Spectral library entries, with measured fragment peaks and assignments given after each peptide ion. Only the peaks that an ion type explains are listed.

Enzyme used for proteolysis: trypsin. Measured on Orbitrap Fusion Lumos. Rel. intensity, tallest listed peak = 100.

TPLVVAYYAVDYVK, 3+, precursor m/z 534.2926
136.075  100.0 <Y immonium>
147.112  8.2 <y1>
171.113  5.6 <a2>
171.149  2.7 <int(VV-CO)>
183.149  3.4 <int(PL-CO)>
199.108  3.3 <b2>
199.144  2.9 <int(VV)>
207.113  5.5 <int(AY-CO)>
211.144  8.5 <int(PL)>
235.107  4.9 <int(AY)>
246.181  9.3 <y2>
251.102  5.1 <int(DY-CO)>
279.097  7.5 <int(DY)>
286.140  12.4 <int(AVD)>
294.181  3.3 <b3-H2O>
310.213  12.5 <int(PLV)>
312.191  10.1 <b3>
378.166  13.6 <int(VDY)>
383.265  5.0 <a4>
409.246  11.9 <y3>
411.261  17.6 <b4>
449.204  13.6 <int(YAVD)>
480.319  8.9 <int(PLVVA)>
492.318  4.7 <b5-H2O>
510.329  17.4 <b5>
524.271  32.2 <y4>
553.371  5.2 <a6>
563.356  16.5 <b6-H2O>
581.366  36.5 <b6>
623.340  41.8 <y5>
643.380  4.4 <int(PLVVAY)>
694.375  70.3 <y6>
716.432  4.9 <a7>
726.417  10.1 <b7-H2O>
744.429  16.8 <b7>
857.443  29.5 <y7>
1020.498  3.6 <y8>
Probability correct: 0.99